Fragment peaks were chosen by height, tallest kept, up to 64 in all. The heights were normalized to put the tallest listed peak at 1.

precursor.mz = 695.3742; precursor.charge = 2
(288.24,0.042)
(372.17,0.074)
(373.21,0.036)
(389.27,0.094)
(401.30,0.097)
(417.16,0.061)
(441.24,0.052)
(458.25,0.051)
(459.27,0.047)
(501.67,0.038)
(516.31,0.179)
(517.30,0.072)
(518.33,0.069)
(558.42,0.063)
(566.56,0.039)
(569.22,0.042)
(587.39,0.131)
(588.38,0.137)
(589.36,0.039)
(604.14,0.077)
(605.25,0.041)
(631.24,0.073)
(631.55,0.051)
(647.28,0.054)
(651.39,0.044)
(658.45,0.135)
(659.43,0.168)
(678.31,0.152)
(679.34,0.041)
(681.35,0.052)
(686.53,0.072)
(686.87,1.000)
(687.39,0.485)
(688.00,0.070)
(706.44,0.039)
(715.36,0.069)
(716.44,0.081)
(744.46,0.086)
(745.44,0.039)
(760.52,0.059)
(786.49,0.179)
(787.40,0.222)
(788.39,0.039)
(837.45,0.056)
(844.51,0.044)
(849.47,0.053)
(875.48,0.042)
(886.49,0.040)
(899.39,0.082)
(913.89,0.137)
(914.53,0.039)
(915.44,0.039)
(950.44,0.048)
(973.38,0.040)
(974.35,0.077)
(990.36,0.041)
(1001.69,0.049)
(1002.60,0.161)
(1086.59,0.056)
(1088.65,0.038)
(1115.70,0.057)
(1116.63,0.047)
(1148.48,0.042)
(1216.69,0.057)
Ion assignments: 288.24 (y2), 372.17 (b3-NH3), 389.27 (b3), 401.30 (y3), 458.25 (b4-H2O), 516.31 (y4), 517.30 (y4 13C), 587.39 (y5), 658.45 (y6), 686.87 (parent-H2O^2), 715.36 (b6-NH3), 786.49 (y7), 914.53 (y8), 1001.69 (y9)
ID: QFLSQQAADIIR (99%)
Intensity explained: 37%

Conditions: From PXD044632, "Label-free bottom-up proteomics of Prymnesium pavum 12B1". In terms of species, the sample is from Prymnesium parvum. Sample conditions: strain: 12B1; material: lyophilized cell pellet; extract: tryptic peptides (urea/SDS lysate). Proteolysis was carried out with trypsin. These are CID spectra acquired on Orbitrap Fusion. Fragment m/z values are accurate only to about 0.5.